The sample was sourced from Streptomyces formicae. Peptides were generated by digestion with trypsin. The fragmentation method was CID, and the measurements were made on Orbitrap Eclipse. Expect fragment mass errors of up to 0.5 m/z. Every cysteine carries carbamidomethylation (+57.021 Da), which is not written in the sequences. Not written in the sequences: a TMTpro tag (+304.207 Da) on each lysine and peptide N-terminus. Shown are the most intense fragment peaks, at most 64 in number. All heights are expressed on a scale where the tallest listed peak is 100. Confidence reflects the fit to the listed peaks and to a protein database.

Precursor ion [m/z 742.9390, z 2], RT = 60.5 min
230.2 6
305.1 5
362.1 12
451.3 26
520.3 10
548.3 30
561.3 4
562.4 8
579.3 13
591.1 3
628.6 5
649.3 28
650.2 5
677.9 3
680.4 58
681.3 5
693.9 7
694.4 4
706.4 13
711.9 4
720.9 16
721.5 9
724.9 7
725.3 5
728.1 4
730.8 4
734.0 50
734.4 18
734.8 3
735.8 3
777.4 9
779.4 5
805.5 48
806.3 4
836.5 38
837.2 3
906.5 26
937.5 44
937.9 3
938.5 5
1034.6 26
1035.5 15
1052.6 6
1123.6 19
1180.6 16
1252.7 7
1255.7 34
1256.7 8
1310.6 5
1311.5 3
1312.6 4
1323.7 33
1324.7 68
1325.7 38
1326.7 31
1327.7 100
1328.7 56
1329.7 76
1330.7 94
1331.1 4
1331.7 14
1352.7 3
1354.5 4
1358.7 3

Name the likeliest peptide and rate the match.
GWTGVTQK
Estimated probability: 0.99

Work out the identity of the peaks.
y1 451.3 | y2 579.3 | y3 680.4 | y4 779.4 | y5 836.5 | y6 937.5 | y7 1123.6 | b1 362.1 | b2 548.3 | b3 649.3 | b4 706.4 | b5 805.5 | b6 906.5 | b7 1034.6 | y2-H2O 561.3 | a2 520.3 | a5 777.4 | y2-NH3 or y7++ 562.4 | precursor-H2O++ 734.0 | b3 13C 650.2 | y3 13C 681.3 | b5 13C 806.3 | b7 13C 1035.5

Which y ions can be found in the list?
y1, y2, y3, y4, y5, y6 and y7.

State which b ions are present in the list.
b1, b2, b3, b4, b5, b6 and b7.

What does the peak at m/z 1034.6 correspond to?
The signal at m/z 1034.6 is annotated b7: the first 7 residues (GWTGVTQ), charge 1+.

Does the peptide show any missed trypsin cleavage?
Zero missed sites.